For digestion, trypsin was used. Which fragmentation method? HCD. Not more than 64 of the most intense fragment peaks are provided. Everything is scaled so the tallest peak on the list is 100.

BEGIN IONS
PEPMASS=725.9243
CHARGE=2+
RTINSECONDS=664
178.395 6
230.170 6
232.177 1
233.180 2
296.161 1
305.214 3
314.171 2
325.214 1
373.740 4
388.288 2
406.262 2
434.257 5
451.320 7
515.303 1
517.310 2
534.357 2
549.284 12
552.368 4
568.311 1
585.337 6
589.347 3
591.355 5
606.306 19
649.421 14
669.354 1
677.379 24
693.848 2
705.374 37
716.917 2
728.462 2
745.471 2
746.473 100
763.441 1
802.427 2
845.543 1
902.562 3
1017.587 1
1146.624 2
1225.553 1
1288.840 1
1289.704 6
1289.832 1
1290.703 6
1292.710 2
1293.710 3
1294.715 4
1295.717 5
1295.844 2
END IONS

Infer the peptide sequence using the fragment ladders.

At charge 2+, a precursor m/z of 725.9243 gives a neutral mass of 1449.834 Da.

y ladder as read from the C-terminus, with water plus a proton (19.018) as the base:
y1 451.320: +432.302 = K(+304.21)
y2 552.368: +101.048 = T
y3 649.421: +97.053 = P
y4 746.473: +97.052 = P
y5 845.543: +99.070 = V
y6 902.562: +57.019 = G
y7 1017.587: +115.025 = D
From the last y ion to the intact peptide (MH+): 433.25 = E with the terminal +304.21

b ions, from the N-terminus, starting at a proton (1.007):
b1 434.257: +433.250 = E with the terminal +304.21
b2 549.284: +115.027 = D
b3 606.306: +57.022 = G
b4 705.374: +99.068 = V
b5 802.427: +97.053 = P
From the final b ion to the whole peptide (MH+ minus water): 630.40 = a gap, not read here

The matched sequence, (+304.21)-EDGVPPTK(+304.21), has a theoretical mass of 1449.832 Da.

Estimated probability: 99%
Labelled peaks:
mz,ion
296.161,internal PPT
305.214,whole tag
373.740,y4 2+
406.262,a1
434.257,b1
451.320,y1
534.357,y2-H2O
549.284,b2
552.368,y2
606.306,b3
649.421,y3
677.379,a4
705.374,b4
716.917,parent-H2O 2+
728.462,y4-H2O
746.473,y4
802.427,b5
845.543,y5
902.562,y6
1017.587,y7